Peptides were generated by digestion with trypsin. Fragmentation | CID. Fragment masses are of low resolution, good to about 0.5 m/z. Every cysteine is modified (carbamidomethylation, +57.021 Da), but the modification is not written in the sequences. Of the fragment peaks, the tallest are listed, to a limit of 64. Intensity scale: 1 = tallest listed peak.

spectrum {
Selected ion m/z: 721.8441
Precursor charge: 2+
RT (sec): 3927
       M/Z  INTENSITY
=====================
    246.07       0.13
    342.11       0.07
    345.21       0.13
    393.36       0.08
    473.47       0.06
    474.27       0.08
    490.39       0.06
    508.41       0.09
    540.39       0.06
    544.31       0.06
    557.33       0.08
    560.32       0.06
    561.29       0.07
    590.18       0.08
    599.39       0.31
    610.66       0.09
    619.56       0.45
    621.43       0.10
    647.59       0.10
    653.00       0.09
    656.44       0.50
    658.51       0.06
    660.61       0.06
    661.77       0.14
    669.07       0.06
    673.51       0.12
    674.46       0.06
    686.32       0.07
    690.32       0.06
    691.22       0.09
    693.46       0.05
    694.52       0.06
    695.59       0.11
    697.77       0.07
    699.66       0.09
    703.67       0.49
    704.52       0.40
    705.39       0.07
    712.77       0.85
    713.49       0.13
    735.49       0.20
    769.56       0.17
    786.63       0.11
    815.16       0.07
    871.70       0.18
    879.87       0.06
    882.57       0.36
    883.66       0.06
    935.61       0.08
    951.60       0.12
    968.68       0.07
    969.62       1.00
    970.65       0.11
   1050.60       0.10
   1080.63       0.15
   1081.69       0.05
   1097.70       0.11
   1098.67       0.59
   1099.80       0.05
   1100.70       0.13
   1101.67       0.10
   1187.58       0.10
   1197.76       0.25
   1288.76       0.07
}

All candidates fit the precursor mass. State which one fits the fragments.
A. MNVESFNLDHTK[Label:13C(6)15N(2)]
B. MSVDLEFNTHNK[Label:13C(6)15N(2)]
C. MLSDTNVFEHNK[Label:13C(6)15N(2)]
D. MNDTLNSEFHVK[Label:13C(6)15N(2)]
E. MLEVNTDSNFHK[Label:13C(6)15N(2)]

Select A (MNVESFNLDHTK[Label:13C(6)15N(2)]). The number of matched b and y ions is 18 for A, 3 for B, 3 for C, 5 for D and 5 for E.

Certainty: firm, 99%
Assignments: 246.07: b2+, 345.21: b3+, 393.36: y3+, 474.27: b4+, 490.39: y4-H2O+, 508.41: y4+, 544.31: b5-NH3+, 561.29: b5+, 599.39: y10++, 621.43: y5+, 647.59: y11-H2O++, 656.44: y11++, 690.32: b6-H2O+, 712.77: parent-H2O++, 735.49: y6+, 882.57: y7+, 883.66: y7+ isotope, 935.61: b8+, 951.60: y8-H2O+, 969.62: y8+, 970.65: y8+ isotope, 1050.60: b9+, 1080.63: y9-H2O+, 1098.67: y9+, 1099.80: y9+ isotope, 1187.58: b10+, 1197.76: y10+, 1288.76: b11+